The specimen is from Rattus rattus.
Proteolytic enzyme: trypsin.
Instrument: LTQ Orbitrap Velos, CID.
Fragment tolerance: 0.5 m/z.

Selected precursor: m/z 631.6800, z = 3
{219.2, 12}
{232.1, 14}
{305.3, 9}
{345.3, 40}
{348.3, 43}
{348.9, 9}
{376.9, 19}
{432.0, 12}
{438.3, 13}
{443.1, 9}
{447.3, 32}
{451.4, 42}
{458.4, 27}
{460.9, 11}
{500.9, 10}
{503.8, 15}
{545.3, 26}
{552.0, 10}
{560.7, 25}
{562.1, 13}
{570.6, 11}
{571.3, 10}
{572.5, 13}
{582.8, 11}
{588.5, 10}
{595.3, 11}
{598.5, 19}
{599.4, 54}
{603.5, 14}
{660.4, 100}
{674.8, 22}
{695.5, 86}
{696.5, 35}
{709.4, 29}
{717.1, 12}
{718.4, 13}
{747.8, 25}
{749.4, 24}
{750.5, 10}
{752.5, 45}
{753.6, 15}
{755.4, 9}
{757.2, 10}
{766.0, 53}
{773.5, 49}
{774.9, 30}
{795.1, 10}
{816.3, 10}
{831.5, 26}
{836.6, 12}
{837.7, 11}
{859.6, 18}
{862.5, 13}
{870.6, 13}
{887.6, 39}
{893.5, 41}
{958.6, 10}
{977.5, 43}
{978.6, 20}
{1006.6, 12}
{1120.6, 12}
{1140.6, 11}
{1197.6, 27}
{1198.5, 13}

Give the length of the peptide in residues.
Residue count: 14.

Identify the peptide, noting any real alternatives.
(+42.01)-SDSEK(+304.21)LNLDSIIGR (prob. 99%)

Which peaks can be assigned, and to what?
232.1	y2
345.3	y3
447.3	b5++
458.4	y4
500.9	y9++
503.8	b6++
545.3	y5
552.0	b7-H2O++
560.7	b7++
660.4	y6
674.8	b9++
709.4	b10-H2O++
717.1	y10++
718.4	b10++
766.0	b11-H2O++
773.5	y7
774.9	b11++
831.5	b12++
887.6	y8
893.5	b5
1006.6	b6
1120.6	b7